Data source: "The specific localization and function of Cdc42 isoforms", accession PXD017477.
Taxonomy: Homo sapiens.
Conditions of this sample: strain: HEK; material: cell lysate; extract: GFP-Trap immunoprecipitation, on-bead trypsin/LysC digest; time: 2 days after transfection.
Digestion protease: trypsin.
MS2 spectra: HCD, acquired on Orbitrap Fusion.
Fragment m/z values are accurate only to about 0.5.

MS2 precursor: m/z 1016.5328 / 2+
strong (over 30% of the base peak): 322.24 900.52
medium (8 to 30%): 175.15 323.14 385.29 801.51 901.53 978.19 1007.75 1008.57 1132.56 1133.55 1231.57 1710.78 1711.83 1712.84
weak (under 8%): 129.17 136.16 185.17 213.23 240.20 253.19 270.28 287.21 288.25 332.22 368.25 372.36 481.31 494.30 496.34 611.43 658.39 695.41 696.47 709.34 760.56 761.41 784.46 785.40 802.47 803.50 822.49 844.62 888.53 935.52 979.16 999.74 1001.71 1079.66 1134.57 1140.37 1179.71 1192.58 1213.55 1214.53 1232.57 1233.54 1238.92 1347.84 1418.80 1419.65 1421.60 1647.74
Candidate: LRDLLSSDMISPPLGDFR
Conf.: 0.99
Molecular formula: C89H146N24O28S; Calculated monoisotopic mass: 2031.0459 Da; Backbone bonds with an ion: 10 of 17; Protein's organism: Homo sapiens; Precursor neutral mass: 2031.051 Da
What each peak is: 175.15 is y1, 253.19 is b2-NH3, 270.28 is b2, 322.24 is y2, 368.25 is b3-NH3, 385.29 is b3, 481.31 is b4-NH3, 494.30 is y4, 611.43 is b5, 784.46 is y7-NH3, 801.51 is y7, 802.47 is y7 iso1, 888.53 is y8, 900.52 is b8, 901.53 is b8 iso1, 1001.71 is y9, 1007.75 is precursor-H2O²⁺, 1132.56 is y10, 1133.55 is y10 iso1, 1231.57 is b11, 1232.57 is b11 iso1, 1421.60 is y13, 1647.74 is y15, 1710.78 is b16, 1711.83 is b16 iso1